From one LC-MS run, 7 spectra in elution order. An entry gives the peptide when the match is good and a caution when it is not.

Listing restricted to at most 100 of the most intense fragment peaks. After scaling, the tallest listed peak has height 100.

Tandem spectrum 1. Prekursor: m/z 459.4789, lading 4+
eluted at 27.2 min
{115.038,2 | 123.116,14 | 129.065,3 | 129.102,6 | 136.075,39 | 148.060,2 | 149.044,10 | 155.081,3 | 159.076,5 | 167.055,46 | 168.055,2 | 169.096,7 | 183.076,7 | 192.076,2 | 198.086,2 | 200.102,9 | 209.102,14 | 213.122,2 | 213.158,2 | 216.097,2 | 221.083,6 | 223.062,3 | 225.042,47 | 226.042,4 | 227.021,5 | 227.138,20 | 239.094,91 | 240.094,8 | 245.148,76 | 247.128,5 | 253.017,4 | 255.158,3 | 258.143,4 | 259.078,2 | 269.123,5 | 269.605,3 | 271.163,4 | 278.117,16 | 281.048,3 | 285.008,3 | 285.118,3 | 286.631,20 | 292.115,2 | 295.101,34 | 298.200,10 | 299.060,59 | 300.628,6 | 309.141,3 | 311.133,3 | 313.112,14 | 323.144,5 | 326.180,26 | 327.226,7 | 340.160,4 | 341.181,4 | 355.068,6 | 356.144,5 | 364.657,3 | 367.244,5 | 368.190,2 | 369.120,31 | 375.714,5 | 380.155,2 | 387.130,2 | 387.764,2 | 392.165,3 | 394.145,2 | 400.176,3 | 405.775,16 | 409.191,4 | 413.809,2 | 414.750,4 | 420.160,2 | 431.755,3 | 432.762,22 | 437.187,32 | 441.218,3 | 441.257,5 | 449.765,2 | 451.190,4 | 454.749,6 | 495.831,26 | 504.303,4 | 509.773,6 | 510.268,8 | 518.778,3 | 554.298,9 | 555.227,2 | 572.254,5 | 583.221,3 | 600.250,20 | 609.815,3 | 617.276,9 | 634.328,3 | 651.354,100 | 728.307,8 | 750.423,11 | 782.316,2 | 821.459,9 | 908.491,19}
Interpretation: AHNNYQAQSAVPLRHE
Confidence in the match: firm, 99%
Also possible: none found
Calculated mass: 1833.8870 Da
Mass error: -0.3 ppm
Share of listed intensity explained: 34%
Observed mass: 1833.886 Da
Stretches of unproven order: A1-H2
Fragment assignments: {"immonium Y": 136.08, "y(1)+": 148.06, "b(2)+": 209.10, "SAV internal": 258.14, "y(2)+": 285.12, "b(5)-NH3++": 292.12, "b(5)++": 300.63, "b(3)+": 323.14, "y(5)++": 326.18, "b(6)-NH3++": 356.14, "b(6)++": 364.66, "PLR internal": 367.24, "y(6)++": 375.71, "b(7)++": 400.18, "a(4)+": 409.19, "b(4)-NH3+": 420.16, "b(4)+": 437.19, "y(3)+": 441.22, "y(8)++": 454.75, "PLRH internal": 504.30, "y(9)-H2O++": 509.77, "y(9)-NH3++": 510.27, "y(9)++": 518.78, "y(4)+": 554.30, "a(5)+": 572.25, "b(5)-NH3+": 583.22, "b(5)+": 600.25, "y(11)-NH3++": 609.82, "y(5)-NH3+": 634.33, "y(5)+": 651.35, "b(6)+": 728.31, "y(6)+": 750.42, "b(7)-NH3+": 782.32, "y(7)+": 821.46, "y(8)+": 908.49}

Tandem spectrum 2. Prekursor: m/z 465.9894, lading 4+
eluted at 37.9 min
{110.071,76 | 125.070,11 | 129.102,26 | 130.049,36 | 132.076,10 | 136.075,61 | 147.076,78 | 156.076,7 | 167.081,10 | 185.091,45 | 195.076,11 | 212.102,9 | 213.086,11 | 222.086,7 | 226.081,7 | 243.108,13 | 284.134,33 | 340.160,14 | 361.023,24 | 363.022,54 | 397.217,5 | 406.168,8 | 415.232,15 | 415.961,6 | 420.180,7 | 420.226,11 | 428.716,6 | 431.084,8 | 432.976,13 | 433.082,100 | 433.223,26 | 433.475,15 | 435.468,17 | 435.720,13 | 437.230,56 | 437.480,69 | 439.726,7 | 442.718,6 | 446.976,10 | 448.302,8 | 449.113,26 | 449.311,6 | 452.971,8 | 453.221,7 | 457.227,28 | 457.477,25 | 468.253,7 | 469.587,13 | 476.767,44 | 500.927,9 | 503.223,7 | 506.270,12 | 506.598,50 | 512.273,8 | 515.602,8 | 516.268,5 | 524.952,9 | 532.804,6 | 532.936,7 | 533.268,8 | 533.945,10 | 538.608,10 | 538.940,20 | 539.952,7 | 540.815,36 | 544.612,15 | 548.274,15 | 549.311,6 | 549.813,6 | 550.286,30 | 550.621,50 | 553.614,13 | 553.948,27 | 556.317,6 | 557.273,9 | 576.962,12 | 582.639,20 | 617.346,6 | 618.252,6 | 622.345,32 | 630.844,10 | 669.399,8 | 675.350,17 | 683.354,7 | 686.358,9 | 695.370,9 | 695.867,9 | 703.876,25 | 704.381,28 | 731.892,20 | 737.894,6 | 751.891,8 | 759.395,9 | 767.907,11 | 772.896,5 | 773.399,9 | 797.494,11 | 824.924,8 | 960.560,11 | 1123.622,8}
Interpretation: DPNQYYKIRSQAIHQ
Confidence in the match: firm, 99%
Also possible: none found
Calculated mass: 1859.9278 Da
Mass error: +0.3 ppm
Share of listed intensity explained: 49%
Observed mass: 1859.928 Da
Stretches of unproven order: R9-Q11
Fragment assignments: {"immonium H": 110.07, "y(1)-NH3+": 130.05, "immonium Y": 136.08, "y(1)+": 147.08, "a(2)+": 185.09, "b(2)-H2O+": 195.08, "b(2)+": 213.09, "y(2)+": 284.13, "PNQ internal": 340.16, "y(3)+": 397.22, "NQY internal": 406.17, "y(10)+++": 415.23, "y(7)++": 420.23, "y(14)++++": 437.23, "y(14)++++ isotope": 437.48, "y(4)+": 468.25, "y(11)+++": 469.59, "y(8)++": 476.77, "PNQY internal": 503.22, "y(12)+++": 512.27, "y(9)++": 540.82, "y(13)+++": 550.29, "y(13)+++ isotope": 550.62, "y(14)+++": 582.64, "b(5)+": 618.25, "y(10)++": 622.35, "y(11)-NH3++": 695.37, "y(11)-NH3++ isotope": 695.87, "y(11)++": 703.88, "y(11)++ isotope": 704.38, "y(12)-NH3++": 759.40, "y(12)++": 767.91, "y(13)++": 824.92}

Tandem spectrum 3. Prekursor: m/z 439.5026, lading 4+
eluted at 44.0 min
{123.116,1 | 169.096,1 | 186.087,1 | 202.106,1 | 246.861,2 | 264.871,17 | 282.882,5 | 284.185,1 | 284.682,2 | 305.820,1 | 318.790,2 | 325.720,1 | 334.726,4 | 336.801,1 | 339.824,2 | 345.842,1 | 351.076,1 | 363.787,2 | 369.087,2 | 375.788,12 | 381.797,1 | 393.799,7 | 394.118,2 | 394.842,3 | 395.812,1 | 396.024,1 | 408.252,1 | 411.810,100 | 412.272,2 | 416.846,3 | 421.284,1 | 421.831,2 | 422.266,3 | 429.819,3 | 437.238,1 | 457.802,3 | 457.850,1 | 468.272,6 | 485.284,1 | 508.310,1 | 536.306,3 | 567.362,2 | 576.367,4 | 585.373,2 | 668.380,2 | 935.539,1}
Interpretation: VPPELVGQPAVHLKRD
Confidence in the match: tentative, 60%
Also possible: none found
Observed mass: 1753.981 Da
Fragment assignments: {"y(8)++": 468.27, "a(5)+": 508.31, "b(5)+": 536.31, "y(5)+": 668.38, "y(8)+": 935.54}

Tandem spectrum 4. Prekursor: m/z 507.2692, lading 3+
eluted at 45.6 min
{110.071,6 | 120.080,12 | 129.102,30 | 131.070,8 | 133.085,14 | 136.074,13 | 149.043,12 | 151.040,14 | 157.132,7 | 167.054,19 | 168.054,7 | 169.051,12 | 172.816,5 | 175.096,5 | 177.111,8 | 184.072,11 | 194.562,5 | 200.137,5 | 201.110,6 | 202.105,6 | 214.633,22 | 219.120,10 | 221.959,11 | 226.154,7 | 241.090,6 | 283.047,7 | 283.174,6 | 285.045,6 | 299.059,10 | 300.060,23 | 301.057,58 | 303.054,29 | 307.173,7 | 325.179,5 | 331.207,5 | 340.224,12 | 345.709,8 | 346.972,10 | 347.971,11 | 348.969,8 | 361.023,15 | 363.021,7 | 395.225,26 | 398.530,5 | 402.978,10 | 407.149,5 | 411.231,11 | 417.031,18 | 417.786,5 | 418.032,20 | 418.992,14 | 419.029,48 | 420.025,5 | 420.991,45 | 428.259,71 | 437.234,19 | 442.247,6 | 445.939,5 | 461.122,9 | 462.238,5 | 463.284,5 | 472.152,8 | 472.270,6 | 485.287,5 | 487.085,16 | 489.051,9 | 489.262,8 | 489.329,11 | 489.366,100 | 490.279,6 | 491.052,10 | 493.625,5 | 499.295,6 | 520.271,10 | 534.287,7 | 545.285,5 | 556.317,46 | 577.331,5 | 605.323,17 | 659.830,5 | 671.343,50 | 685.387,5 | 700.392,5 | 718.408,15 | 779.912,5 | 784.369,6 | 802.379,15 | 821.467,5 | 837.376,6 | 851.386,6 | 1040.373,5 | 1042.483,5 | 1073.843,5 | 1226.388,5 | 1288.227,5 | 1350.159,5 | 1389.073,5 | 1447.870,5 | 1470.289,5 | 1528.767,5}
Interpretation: IAKYEIMDGAPVRG
Confidence in the match: firm, 99%
Also possible: none found
Calculated mass: 1518.7864 Da
Mass error: -0.4 ppm
Share of listed intensity explained: 24%
Observed mass: 1518.786 Da
Stretches of unproven order: I1-E5, V12-G14
Fragment assignments: {"immonium Y": 136.07, "a(2)+": 157.13, "y(4)++": 214.63, "GAPV internal": 325.18, "y(3)+": 331.21, "y(4)-NH3+": 411.23, "y(4)+": 428.26, "y(5)+": 499.30, "KYEI internal": 534.29, "y(6)+": 556.32, "a(5)+": 577.33, "b(5)+": 605.32, "y(7)+": 671.34, "b(6)-H2O+": 700.39, "b(6)+": 718.41, "y(8)-H2O+": 784.37, "y(8)+": 802.38}

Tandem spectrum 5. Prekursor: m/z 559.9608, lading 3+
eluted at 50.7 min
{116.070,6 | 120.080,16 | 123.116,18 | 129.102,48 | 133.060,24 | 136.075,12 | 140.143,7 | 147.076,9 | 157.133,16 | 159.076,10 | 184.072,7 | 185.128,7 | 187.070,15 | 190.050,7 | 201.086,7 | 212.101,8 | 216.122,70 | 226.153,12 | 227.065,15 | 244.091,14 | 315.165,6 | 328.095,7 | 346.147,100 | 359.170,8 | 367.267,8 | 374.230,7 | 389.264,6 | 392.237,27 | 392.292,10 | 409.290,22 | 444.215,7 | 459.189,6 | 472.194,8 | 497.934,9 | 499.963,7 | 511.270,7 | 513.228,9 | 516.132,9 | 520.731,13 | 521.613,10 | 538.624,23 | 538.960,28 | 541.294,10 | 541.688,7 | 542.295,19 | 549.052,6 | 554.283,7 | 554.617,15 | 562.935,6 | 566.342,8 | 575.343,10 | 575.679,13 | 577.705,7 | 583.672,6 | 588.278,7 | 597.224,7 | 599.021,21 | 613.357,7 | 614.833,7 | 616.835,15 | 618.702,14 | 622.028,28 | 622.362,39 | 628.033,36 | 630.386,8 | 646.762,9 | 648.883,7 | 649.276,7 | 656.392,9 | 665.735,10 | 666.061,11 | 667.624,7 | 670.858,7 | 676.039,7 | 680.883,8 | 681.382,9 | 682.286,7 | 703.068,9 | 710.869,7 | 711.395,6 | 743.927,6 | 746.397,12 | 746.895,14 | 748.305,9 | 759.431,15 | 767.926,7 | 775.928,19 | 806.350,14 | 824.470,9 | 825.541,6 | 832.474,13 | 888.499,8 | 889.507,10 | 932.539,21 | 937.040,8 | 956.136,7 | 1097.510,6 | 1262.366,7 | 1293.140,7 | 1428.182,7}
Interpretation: DAMKAAM(+15.99)ALEKKLNQ
Confidence in the match: good, 90%
Also possible: none found
Calculated mass: 1676.8590 Da
Mass error: +1.0 ppm
Share of listed intensity explained: 19%
Observed mass: 1676.861 Da
Stretches of unproven order: M7-A8, K11-N14
Fragment assignments: {"y(1)+": 147.08, "a(2)+": 159.08, "b(2)+": 187.07, "y(2)-NH3+": 244.09, "y(13)+++": 497.93, "y(14)+++": 521.61, "precursor-CH4SO+++": 538.62, "precursor-CH4SO+++ isotope": 538.96, "precursor-NH3+++": 554.28, "b(6)+": 588.28, "y(5)-NH3+": 613.36, "y(11)++": 616.84, "y(5)+": 630.39, "y(12)-CH4SO++": 648.88, "y(12)++": 680.88, "y(12)++ isotope": 681.38, "y(13)++": 746.40, "y(13)++ isotope": 746.90, "y(6)+": 759.43, "b(8)+": 806.35}

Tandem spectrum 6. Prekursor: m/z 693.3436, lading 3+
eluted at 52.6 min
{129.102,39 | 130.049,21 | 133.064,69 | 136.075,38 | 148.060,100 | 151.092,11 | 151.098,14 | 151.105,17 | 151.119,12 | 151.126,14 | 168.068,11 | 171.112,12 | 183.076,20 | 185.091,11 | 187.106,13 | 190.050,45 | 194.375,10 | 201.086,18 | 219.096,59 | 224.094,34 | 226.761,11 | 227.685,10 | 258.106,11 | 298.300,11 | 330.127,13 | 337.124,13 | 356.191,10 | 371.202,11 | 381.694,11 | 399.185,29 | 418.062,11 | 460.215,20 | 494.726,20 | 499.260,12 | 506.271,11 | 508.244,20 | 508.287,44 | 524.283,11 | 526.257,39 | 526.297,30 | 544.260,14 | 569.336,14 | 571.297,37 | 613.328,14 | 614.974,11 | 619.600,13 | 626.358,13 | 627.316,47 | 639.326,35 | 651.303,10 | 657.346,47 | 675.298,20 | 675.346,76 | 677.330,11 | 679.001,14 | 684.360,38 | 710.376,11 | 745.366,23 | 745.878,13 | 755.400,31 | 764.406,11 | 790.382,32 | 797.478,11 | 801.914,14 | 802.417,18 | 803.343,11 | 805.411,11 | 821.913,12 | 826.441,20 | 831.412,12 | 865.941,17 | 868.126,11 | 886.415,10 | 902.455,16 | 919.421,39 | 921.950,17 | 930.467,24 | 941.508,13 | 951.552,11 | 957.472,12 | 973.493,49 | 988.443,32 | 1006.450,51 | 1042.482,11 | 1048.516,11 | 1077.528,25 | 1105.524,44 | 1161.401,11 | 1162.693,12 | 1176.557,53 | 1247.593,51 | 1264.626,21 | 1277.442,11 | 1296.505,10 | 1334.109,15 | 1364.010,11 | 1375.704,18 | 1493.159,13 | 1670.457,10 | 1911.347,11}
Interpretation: DVRQQYESVAAKNLQEAE
Confidence in the match: firm, 99%
Also possible: none found
Calculated mass: 2077.0076 Da
Mass error: +0.7 ppm
Share of listed intensity explained: 46%
Observed mass: 2077.009 Da
Stretches of unproven order: D1-R3
Fragment assignments: {"y(1)-H2O+": 130.05, "immonium Y": 136.08, "y(1)+": 148.06, "VA internal": 171.11, "a(2)+": 187.11, "y(2)-H2O+": 201.09, "y(2)+": 219.10, "QE internal": 258.11, "y(3)-H2O+": 330.13, "NLQ internal": 356.19, "b(3)+": 371.20, "b(7)++": 460.22, "b(8)-H2O++": 494.73, "b(4)+": 499.26, "b(9)-H2O++": 544.26, "y(11)-H2O++": 571.30, "b(5)+": 627.32, "b(13)++": 745.37, "b(13)++ isotope": 745.88, "b(6)+": 790.38, "b(14)++": 801.91, "b(14)++ isotope": 802.42, "y(7)+": 831.41, "b(15)++": 865.94, "y(8)+": 902.46, "b(7)+": 919.42, "b(16)-NH3++": 921.95, "b(16)++": 930.47, "b(17)-NH3++": 957.47, "y(9)+": 973.49, "b(8)-H2O+": 988.44, "b(8)+": 1006.45, "a(9)+": 1077.53, "b(9)+": 1105.52, "b(10)+": 1176.56, "b(11)+": 1247.59, "b(12)+": 1375.70}

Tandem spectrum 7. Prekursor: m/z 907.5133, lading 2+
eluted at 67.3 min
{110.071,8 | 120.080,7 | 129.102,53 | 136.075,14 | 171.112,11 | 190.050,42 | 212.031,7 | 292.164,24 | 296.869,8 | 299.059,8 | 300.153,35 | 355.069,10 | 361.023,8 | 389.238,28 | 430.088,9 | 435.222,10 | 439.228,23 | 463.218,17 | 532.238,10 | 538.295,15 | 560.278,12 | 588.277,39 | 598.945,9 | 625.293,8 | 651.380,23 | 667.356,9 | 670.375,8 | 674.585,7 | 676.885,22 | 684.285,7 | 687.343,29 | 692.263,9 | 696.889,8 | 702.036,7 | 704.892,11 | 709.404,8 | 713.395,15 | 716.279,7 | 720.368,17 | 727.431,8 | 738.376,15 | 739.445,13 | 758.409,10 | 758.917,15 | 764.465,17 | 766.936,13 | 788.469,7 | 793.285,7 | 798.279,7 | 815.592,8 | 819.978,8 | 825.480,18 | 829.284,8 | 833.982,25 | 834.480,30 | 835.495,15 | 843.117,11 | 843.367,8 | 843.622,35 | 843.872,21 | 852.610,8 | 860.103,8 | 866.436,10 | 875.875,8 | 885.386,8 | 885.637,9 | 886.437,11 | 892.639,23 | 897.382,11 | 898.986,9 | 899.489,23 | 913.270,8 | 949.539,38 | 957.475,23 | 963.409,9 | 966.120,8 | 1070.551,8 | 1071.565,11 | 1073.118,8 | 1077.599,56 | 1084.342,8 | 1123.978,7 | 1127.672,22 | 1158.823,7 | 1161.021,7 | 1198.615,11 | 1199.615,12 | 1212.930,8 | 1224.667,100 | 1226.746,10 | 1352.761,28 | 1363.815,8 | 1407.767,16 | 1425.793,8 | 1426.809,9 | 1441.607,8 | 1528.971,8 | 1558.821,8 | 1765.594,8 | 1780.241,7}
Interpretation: (-17.03)-QEPLHVAQALQKVKIE
Confidence in the match: firm, 99%
Also possible: none found
Calculated mass: 1813.0098 Da
Mass error: +1.2 ppm
Share of listed intensity explained: 24%
Observed mass: 1813.012 Da
Stretches of unproven order: Q1-L4, A7-Q8, K12-V13, K14-I15
Fragment assignments: {"immonium H": 110.07, "y(3)+": 389.24, "a(5)+": 560.28, "b(5)+": 588.28, "b(6)+": 687.34, "b(13)++": 713.40, "y(6)-NH3+": 727.43, "b(15)-NH3++": 825.48, "b(15)++": 833.98, "b(15)++ isotope": 834.48, "b(8)+": 886.44, "precursor-NH3++": 898.99, "b(9)+": 957.48, "b(10)+": 1070.55, "y(10)+": 1127.67, "b(11)+": 1198.62, "b(11)+ isotope": 1199.62, "y(11)+": 1226.75, "y(12)+": 1363.82, "b(13)-H2O+": 1407.77, "b(13)+": 1425.79, "b(13)+ isotope": 1426.81}
Looks chimeric with: LGEYKFQNALLVRYT, 2+, precursor 907.99. Ions: b(2)+ 171.11, b(3)+ 300.15, y(3)+ 439.23, b(4)+ 463.22, y(4)+ 538.30, y(5)+ 651.38, b(6)+ 738.38, y(6)+ 764.47, y(7)+ 835.50, b(7)+ 866.44, y(8)+ 949.54, y(9)+ 1077.60, y(10)+ 1224.67, y(11)+ 1352.76

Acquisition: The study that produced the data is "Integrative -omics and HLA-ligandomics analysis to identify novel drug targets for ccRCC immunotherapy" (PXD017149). Source organism: Homo sapiens. Experimental condition: material: tumor tissue; clinical group: clear cell renal cell carcinoma; extract: HLA class II peptides (Tü39 and L243 immunoprecipitation). The analysis was done without digesting the sample with a protease. Data were collected with HCD fragmentation on LTQ Orbitrap.